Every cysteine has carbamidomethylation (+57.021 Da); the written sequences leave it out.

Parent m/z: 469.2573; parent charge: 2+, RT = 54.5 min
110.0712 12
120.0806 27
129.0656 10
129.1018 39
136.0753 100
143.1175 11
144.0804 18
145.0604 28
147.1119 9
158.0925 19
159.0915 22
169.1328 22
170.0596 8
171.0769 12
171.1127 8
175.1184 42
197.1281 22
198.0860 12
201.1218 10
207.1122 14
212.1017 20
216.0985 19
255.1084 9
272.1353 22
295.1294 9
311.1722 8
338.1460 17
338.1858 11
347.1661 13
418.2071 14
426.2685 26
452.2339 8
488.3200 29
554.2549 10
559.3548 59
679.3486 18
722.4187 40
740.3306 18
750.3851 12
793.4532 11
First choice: SGAYASLIR
ID confidence: 0.99
PTMs: none; Molecular formula: C41H68N12O13; Precursor mass error: -3.0 ppm; Backbone bonds with an ion: 5 of 8; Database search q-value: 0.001; Neutral mass: 936.500 Da
Peak identities: y(1) = 175.1184, y(4) = 488.3200, y(5) = 559.3548, y(6) = 722.4187, y(7) = 793.4532, b(2) = 145.0604, b(3) = 216.0985, y(1)-NH3 = 158.0925, b(3)-H2O = 198.0860, internal-GA = 129.0656, internal-SL = 201.1218, immonium Y = 136.0753

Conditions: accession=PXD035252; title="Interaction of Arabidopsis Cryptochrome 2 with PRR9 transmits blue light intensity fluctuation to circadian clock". The sample was sourced from Arabidopsis thaliana. Sample details: genotype: PRR9:PRR9-GFP transgenic; material: seedlings; treatment: blue light 40 µmol m-2 s-1; time: 5 h blue light from ZT0 (ZT5); medium: MS medium with 3% sucrose; extract: GFP-Trap immunoprecipitation of PRR9-GFP, on-bead trypsin digest. Protease: trypsin. Precursors were fragmented using HCD; instrument: Orbitrap Fusion Lumos.